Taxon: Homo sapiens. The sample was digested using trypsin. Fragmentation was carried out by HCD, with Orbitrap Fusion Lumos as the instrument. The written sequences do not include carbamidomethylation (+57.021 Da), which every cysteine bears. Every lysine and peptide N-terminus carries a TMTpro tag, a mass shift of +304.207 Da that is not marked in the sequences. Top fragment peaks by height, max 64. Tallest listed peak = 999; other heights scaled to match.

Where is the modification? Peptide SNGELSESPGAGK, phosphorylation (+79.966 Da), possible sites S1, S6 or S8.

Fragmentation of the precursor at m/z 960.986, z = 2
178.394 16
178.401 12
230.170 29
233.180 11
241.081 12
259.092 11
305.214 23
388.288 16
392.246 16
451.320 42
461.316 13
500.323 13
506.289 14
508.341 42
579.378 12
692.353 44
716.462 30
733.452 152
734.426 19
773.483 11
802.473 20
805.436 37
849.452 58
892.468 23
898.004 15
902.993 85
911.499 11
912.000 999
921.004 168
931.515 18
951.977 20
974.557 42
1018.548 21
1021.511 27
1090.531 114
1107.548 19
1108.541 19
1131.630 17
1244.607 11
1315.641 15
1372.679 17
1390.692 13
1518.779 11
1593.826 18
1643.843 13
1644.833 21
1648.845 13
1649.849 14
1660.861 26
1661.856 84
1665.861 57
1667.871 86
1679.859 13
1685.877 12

SNGELSES[Phospho]PGAGK, with S8 as the site. S8 accounts for b6 at 892.468 and b7 at 1021.511, which S6 cannot do. Looking at b4 at 692.353, b5 at 805.436 and b7 at 1021.511, the match is with S8, not with S1.

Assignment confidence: very high
Fragment assignments: whole tag at 305.214, b1 at 392.246, y1 at 451.320, b2 at 506.289, y2 at 508.341, y3 at 579.378, b4 at 692.353, y5 at 733.452, y6-H3PO4 at 802.473, b5 at 805.436, b6 at 892.468, prec-H3PO4++ at 912.000, y7-H3PO4 at 931.515, prec-H2O++ at 951.977, y8-H3PO4 at 1018.548, b7 at 1021.511, b8-H3PO4 at 1090.531, y9-H3PO4 at 1131.630, b10-H3PO4 at 1244.607, b11-H3PO4 at 1315.641